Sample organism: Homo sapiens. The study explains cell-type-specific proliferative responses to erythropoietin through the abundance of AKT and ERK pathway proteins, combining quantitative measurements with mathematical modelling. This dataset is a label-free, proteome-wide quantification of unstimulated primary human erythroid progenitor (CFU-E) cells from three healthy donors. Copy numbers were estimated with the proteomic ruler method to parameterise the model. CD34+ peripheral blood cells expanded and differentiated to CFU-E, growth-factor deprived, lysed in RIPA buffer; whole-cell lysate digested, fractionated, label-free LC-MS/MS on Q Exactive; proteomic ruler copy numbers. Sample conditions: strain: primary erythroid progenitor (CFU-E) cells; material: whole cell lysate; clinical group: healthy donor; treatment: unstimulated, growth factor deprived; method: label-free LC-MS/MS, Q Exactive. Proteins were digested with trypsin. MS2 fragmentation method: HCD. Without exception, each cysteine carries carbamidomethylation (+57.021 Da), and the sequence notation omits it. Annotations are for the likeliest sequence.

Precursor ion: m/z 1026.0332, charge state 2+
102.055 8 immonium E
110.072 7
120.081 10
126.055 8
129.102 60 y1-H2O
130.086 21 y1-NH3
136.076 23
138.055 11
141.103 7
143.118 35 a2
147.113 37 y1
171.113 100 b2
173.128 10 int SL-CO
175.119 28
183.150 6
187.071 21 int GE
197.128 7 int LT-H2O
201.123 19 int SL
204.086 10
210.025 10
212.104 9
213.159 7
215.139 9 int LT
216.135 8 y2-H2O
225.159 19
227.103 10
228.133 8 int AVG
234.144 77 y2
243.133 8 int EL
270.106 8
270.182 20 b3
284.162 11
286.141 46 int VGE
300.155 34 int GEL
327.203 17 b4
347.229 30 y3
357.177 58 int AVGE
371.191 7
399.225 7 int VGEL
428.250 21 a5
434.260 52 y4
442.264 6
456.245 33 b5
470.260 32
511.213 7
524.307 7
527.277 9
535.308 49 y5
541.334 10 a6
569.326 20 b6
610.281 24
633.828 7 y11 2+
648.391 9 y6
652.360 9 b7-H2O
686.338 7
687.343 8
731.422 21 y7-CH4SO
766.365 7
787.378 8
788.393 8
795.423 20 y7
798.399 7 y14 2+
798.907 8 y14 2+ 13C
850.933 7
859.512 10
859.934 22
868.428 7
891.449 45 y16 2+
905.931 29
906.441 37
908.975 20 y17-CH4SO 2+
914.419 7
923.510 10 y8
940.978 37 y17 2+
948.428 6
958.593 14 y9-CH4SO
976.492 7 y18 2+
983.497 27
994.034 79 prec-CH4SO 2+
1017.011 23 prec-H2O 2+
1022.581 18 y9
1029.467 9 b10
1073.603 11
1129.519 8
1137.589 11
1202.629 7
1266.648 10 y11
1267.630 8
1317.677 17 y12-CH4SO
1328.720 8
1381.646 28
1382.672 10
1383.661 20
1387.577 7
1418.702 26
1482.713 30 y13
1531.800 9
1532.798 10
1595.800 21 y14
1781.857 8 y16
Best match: VAVGELTDEDVKM[+15.9949]ITSLSK [confident]
Monoisotopic mass: 2050.0504 Da; Species: Homo sapiens; Precursor neutral mass: 2050.052 Da